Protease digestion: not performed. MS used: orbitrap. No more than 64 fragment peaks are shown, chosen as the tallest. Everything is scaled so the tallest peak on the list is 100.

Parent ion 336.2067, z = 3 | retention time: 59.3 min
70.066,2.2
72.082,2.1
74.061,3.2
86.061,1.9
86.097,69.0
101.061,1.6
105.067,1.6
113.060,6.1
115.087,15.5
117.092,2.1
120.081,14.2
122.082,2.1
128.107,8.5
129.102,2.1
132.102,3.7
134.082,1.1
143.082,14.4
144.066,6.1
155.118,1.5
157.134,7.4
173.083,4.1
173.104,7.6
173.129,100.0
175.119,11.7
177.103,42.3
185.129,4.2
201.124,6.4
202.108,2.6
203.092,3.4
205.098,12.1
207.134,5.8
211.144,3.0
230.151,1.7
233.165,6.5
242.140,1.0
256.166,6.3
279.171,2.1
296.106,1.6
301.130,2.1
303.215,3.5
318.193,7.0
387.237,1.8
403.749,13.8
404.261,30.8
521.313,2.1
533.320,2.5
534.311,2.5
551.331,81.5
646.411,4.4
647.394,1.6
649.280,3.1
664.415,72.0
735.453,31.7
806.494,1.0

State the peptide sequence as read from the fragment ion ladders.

The precursor has m/z 336.2067 and charge 3+, which gives a neutral mass of 1005.598 Da.

Reading the y ions from the C-terminus, with water plus a proton (19.018) as the start:
y1 175.119: +156.101 = R
y2 303.215: +128.096 = K
y3 404.261: +101.046 = T
y4 551.331: +147.070 = F
y5 664.415: +113.084 = L/I
y6 735.453: +71.038 = A
y7 806.494: +71.041 = A
Between the last y ion and the whole peptide (MH+): 200.11 = perhaps L/I + S, or T + V (order unknown)

That gives {200.11}AALFTKR; these steps do not settle the rest. I and L are not distinguished.

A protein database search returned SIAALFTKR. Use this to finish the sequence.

200.11 = SI (calculated 200.116)
Its calculated mass is 1005.597 Da, and the precursor gives 1005.598.

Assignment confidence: 99%
Fragment matches:
74.061  Imm-T
86.097  Imm-L/I
115.087  int. AA-CO
120.081  Imm-F
143.082  int. AA
157.134  int. IA-CO
173.129  a2
175.119  y1
185.129  int. IA
201.124  b2
230.151  int. TK
256.166  int. IAA
303.215  y2
387.237  y3-NH3
403.749  y7++
404.261  y3
533.320  y4-H2O
551.331  y4
646.411  y5-H2O
647.394  y5-NH3
664.415  y5
735.453  y6
806.494  y7